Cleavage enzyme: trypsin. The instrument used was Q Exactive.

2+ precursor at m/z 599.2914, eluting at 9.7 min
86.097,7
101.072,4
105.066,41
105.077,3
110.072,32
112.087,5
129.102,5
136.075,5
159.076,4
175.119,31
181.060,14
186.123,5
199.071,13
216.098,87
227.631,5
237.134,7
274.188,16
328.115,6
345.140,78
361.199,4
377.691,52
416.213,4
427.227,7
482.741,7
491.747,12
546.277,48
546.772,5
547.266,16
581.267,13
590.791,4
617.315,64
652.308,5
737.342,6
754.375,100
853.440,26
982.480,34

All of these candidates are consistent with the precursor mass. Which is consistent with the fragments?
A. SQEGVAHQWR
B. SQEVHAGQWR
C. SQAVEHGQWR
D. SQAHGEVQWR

Pick B, SQEVHAGQWR. Matches (b and y ions) = 8 for A, 14 for B, 7 for C and 5 for D.

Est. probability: 99%
Annotated peaks: 175.119: y1; 361.199: y2; 546.277: y4; 617.315: y5; 754.375: y6; 377.691: y6++; 853.440: y7; 427.227: y7++; 982.480: y8; 491.747: y8++; 216.098: b2; 345.140: b3; 581.267: b5; 652.308: b6; 737.342: y6-NH3; 482.741: y8-H2O++; 546.772: y9-H2O++; 547.266: y9-NH3++; 199.071: b2-NH3; 328.115: b3-NH3; 237.134: internal VH; 101.072: imm Q; 110.072: imm H; 112.087: imm R-NH3